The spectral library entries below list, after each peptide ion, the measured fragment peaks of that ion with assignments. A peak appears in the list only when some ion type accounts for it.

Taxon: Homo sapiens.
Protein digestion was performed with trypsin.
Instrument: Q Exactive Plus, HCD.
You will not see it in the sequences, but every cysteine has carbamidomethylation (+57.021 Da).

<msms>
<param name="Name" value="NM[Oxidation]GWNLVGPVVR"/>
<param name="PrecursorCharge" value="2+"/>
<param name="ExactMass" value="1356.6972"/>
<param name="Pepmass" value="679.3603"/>
<x>159.092 175.119 198.087 245.058 255.109 262.086 319.107 470.308 477.190 505.185 510.304 527.330 626.399 739.481 853.526 1039.613 1096.626</x>
<ab>194 427 114 109 106 536 238 145 117 72 91 999 644 380 711 211 680</ab>
<ann>"immonium W" "y1" "b2-CH4SO" "b2-NH3" "b3-CH4SO" "b2" "b3" "y4" "a4" "b4" "y5-NH3" "y5" "y6" "y7" "y8" "y9" "y10"</ann>
</msms>
How sure: very likely, 90%